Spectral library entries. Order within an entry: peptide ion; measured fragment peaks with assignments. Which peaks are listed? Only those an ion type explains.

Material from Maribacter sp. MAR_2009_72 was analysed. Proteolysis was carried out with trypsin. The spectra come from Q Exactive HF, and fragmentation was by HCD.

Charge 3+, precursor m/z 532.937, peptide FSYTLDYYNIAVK
120.081 24 F immonium
129.102 14 y(1)-H2O
130.087 9 y(1)-NH3
136.076 100 Y immonium
147.113 16 y(1)
207.113 4 a(2)
228.135 6 internal-NI
235.108 5 b(2)
246.181 7 y(2)
251.103 7 internal-SY
265.118 4 internal-YT
278.113 7 internal-YN
299.171 8 internal-NIA
317.219 11 y(3)
380.159 5 b(3)-H2O
430.301 7 y(4)
481.206 7 b(4)-H2O
499.219 4 b(4)
544.346 16 y(5)
707.408 17 y(6)
870.476 6 y(7)
Confidence: confident

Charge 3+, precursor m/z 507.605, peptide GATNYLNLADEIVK
129.066 24 b(2)
129.102 59 y(1)-H2O
130.086 33 y(1)-NH3
136.076 61 Y immonium
147.113 48 y(1)
200.140 15 internal-LN-CO
215.139 28 internal-EI-CO
216.098 23 internal-TN
228.134 13 internal-LN
243.134 25 internal-EI
245.077 25 internal-DE
246.182 29 y(2)
316.113 20 internal-ADE
358.160 24 internal-DEI
359.265 14 y(3)
429.195 20 internal-LADE
488.316 100 y(4)
603.338 67 y(5)
674.368 82 y(6)
787.468 25 y(7)
901.497 27 y(8)
Confidence: confident

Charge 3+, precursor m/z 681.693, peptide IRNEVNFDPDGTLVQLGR
175.119 13 y(1)
213.087 17 internal-DP
232.140 12 y(2)
235.108 12 internal-FD-CO
262.119 14 internal-NF
263.102 16 internal-FD
345.224 13 y(3)
473.284 34 y(4)
513.280 21 b(4)
528.297 23 y(10)²⁺
572.351 52 y(5)
612.347 27 b(5)
685.437 31 y(6)
726.391 48 b(6)
786.487 11 y(7)
843.508 38 y(8)
845.463 12 a(7)
873.459 14 b(7)
958.530 25 y(9)
988.484 100 b(8)
1037.573 18 y(10)-H2O
1055.586 77 y(10)
Confidence: confident

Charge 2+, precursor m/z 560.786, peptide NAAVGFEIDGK
84.045 15 E-H2O immonium
84.081 39 K-NH3 immonium
86.097 100 L/I immonium
87.056 17 a(1)
88.040 16 D immonium
102.055 12 E immonium
120.081 56 F immonium
129.102 74 y(1)-H2O
130.086 22 y(1)-NH3
143.117 9 internal-AV-CO
147.113 41 y(1)
158.092 54 a(2)
171.112 8 internal-AV
186.087 80 b(2)
204.134 22 y(2)
205.097 8 internal-GF
229.130 10 a(3)
240.099 12 b(3)-NH3
257.124 60 b(3)
319.162 20 y(3)
334.140 11 internal-GFE
432.246 19 y(4)
708.357 10 y(6)
765.377 58 y(7)
864.447 31 y(8)
935.484 23 y(9)
Confidence: confident